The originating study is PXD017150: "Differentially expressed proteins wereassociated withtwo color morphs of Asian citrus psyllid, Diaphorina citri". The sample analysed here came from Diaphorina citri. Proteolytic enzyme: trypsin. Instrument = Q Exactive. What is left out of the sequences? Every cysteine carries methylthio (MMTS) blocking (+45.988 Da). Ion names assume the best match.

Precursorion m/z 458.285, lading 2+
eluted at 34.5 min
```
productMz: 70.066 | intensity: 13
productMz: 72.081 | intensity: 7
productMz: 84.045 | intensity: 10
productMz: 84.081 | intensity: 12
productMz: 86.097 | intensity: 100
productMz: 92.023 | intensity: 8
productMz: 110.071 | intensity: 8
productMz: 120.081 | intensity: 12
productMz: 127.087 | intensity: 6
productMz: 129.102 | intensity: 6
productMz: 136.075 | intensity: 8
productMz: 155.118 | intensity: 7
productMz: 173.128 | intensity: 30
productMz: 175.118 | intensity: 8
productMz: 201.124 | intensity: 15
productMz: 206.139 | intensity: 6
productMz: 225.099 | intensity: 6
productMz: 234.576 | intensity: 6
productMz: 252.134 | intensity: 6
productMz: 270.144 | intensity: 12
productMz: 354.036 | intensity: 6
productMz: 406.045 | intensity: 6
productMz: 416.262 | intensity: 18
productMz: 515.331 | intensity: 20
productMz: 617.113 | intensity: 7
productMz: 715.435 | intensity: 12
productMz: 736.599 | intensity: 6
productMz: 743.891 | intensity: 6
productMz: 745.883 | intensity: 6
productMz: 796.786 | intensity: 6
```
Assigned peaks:
175.118 y(1)
416.262 y(4)
515.331 y(5)
201.124 b(2)
270.144 b(3)-H2O
173.128 a(2)
72.081 immonium V
86.097 immonium L/I
Peptide candidates: {"LSSIVGLAR": "99%"}
Modifications: none | Theoretical neutral mass: 914.5549 Da | Intensity explained: 56% | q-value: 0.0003 | Protein: Succinate--CoA ligase [ADP-forming] subunit beta, mitochondrial (LOC103507361, A0A1S3CXT8) | Organism: Diaphorina citri | Residues whose order the peaks leave open: L1-S2, S3-I4, G6-A8